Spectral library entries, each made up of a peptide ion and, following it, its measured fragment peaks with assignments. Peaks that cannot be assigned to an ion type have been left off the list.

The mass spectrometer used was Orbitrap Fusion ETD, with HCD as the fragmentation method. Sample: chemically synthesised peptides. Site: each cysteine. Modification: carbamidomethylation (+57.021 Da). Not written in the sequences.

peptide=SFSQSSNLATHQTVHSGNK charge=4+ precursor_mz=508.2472
110.071 ... 14 = imm(H), 120.081 ... 46 = imm(F),
129.102 ... 13 = y(1)-H2O, 147.113 ... 10 = y(1),
175.072 ... 9 = internal-SS, 207.113 ... 100 = a(2),
216.098 ... 22 = internal-SQ, 235.107 ... 22 = b(2),
261.156 ... 13 = y(2), 405.210 ... 6 = y(4),
504.253 ... 12 = y(9)++, 527.598 ... 8 = y(15)+++,
542.266 ... 9 = y(5), 554.776 ... 12 = y(10)++,
590.297 ... 25 = y(11)++, 646.840 ... 9 = y(12)++,
703.859 ... 9 = y(13)++, 704.359 ... 10 = y(13)++ isotope,
742.387 ... 8 = y(7), 747.373 ... 14 = y(14)++,
781.885 ... 8 = y(15)-H2O++, 782.382 ... 16 = y(15)-NH3++,
790.892 ... 55 = y(15)++, 846.406 ... 7 = y(16)-NH3++
Certainty: 0.99

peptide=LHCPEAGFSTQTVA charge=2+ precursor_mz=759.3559
101.071 ... 16 = imm(Q), 110.071 ... 19 = imm(H),
120.081 ... 43 = imm(F), 173.128 ... 33 = internal-TV-CO,
189.123 ... 23 = y(2), 201.123 ... 37 = internal-TV,
212.103 ... 38 = internal-TQ-H2O, 223.154 ... 6 = a(2),
227.103 ... 8 = internal-PE, 230.114 ... 25 = internal-TQ,
251.150 ... 74 = b(2), 387.137 ... 7 = internal-CPE,
411.180 ... 89 = b(3), 456.705 ... 20 = b(8)++,
491.215 ... 15 = b(9)-H2O++, 500.220 ... 8 = b(9)++,
541.742 ... 26 = b(10)-H2O++, 605.769 ... 15 = b(11)-H2O++,
637.278 ... 28 = b(5), 656.292 ... 89 = b(12)-H2O++,
665.294 ... 32 = b(12)++, 708.311 ... 39 = b(6),
765.336 ... 38 = b(7), 884.411 ... 16 = a(8),
912.401 ... 100 = b(8), 981.418 ... 27 = b(9)-H2O,
999.435 ... 45 = b(9), 1000.452 ... 8 = b(9) isotope,
1082.463 ... 28 = b(10)-H2O, 1100.490 ... 31 = b(10),
1210.529 ... 9 = b(11)-H2O, 1228.550 ... 31 = b(11),
1311.587 ... 43 = b(12)-H2O, 1329.591 ... 14 = b(12)
Certainty: 0.99

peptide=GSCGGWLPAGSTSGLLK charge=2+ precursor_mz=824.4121
129.102 ... 2 = y(1)-H2O, 133.043 ... 4 = imm(C(cam)),
147.113 ... 3 = y(1), 159.091 ... 2 = imm(W),
260.196 ... 2 = y(2), 275.081 ... 2 = internal-CGG,
301.128 ... 4 = internal-GGW, 305.091 ... 4 = b(3),
362.113 ... 2 = b(4), 401.123 ... 6 = b(5)-H2O,
414.210 ... 2 = internal-GGWL, 419.135 ... 3 = b(5),
430.301 ... 2 = y(4), 461.156 ... 3 = internal-CGGW,
465.763 ... 1 = y(10)++, 517.338 ... 3 = y(5),
577.216 ... 8 = a(6), 587.203 ... 7 = b(6)-H2O,
605.212 ... 9 = b(6), 606.206 ... 1 = b(6) isotope,
618.378 ... 2 = y(6), 690.301 ... 7 = a(7),
700.285 ... 7 = b(7)-H2O, 705.406 ... 2 = y(7),
718.296 ... 11 = b(7), 762.440 ... 6 = y(8),
833.471 ... 4 = y(9), 912.514 ... 3 = y(10)-H2O,
930.525 ... 100 = y(10), 1043.609 ... 21 = y(11),
1229.690 ... 4 = y(12), 1286.719 ... 3 = y(13),
1343.729 ... 4 = y(14)
Certainty: 0.99

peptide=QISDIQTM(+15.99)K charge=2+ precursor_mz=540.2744
101.071 ... 5 = a(1), 129.102 ... 31 = y(1)-H2O,
130.086 ... 11 = y(1)-NH3, 147.113 ... 25 = y(1),
201.123 ... 12 = internal-IS, 203.066 ... 6 = internal-SD,
214.155 ... 48 = a(2), 224.139 ... 12 = b(2)-H2O,
225.123 ... 12 = b(2)-NH3, 242.151 ... 7 = b(2),
294.149 ... 11 = y(2), 312.156 ... 5 = b(3)-NH3,
318.673 ... 6 = y(5)++, 395.197 ... 30 = y(3),
410.697 ... 5 = y(7)-H2O++, 426.199 ... 7 = b(4)-H2O,
427.183 ... 12 = b(4)-NH3, 467.241 ... 5 = y(8)-H2O++,
506.230 ... 12 = y(4)-NH3, 523.256 ... 36 = y(4),
531.267 ... 100 = prec-H2O++, 636.335 ... 22 = y(5),
637.346 ... 4 = y(5) isotope, 667.338 ... 7 = b(6)-H2O,
751.362 ... 19 = y(6), 774.396 ... 37 = y(7)-CH4SO,
838.397 ... 70 = y(7), 951.492 ... 5 = y(8)
Certainty: 0.99

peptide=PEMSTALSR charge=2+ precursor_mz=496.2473
102.054 ... 5 = imm(E), 173.128 ... 2 = internal-LS-CO,
175.119 ... 9 = y(1), 199.108 ... 40 = a(2),
201.124 ... 7 = internal-LS, 227.102 ... 52 = b(2),
262.149 ... 2 = y(2), 358.140 ... 7 = b(3),
375.232 ... 3 = y(3), 446.272 ... 9 = y(4),
487.244 ... 8 = prec-H2O++, 547.316 ... 12 = y(5),
634.352 ... 47 = y(6), 765.392 ... 100 = y(7),
876.413 ... 7 = y(8)-H2O, 894.434 ... 54 = y(8)
Certainty: 0.99